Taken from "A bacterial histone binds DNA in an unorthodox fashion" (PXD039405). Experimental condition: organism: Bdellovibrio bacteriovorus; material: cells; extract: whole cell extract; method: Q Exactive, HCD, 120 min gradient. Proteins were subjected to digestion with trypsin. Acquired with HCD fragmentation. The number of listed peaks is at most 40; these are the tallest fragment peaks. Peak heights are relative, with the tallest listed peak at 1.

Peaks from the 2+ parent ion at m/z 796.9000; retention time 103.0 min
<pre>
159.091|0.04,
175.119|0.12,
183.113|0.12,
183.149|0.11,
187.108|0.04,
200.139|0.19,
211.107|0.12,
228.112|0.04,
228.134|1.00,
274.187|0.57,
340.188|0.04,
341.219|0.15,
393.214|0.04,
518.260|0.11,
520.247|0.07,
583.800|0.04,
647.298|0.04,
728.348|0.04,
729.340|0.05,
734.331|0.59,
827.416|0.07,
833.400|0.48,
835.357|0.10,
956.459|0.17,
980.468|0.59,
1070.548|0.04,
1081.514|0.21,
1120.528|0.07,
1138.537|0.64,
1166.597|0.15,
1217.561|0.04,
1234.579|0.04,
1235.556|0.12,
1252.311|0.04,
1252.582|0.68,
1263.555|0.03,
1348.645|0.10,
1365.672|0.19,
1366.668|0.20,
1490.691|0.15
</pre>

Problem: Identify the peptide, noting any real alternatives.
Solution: INLNGTFVSEEDVR
Assignment confidence: 99%

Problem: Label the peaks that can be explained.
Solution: 175.119 = y1+, 274.187 = y2+, 518.260 = y4+, 647.298 = y5+, 734.331 = y6+, 833.400 = y7+, 980.468 = y8+, 1081.514 = y9+, 1138.537 = y10+, 1252.582 = y11+, 1365.672 = y12+, 228.134 = b2+, 341.219 = b3+, 1120.528 = y10-H2O+, 1234.579 = y11-H2O+, 1235.556 = y11-NH3+, 1348.645 = y12-NH3+, 211.107 = b2-NH3+, 200.139 = a2+, 187.108 = int(VS), 1366.668 = y12+ isotope

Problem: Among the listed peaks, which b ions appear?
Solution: b2 and b3.

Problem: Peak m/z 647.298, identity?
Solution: m/z 647.298 = y5+; the last 5 residues (EEDVR), charge 1+.

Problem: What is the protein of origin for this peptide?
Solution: Biopolymer transporter ExbD (AZI86_08885, A0A150WSD0, Bdellovibrio bacteriovorus), residues 72 to 85.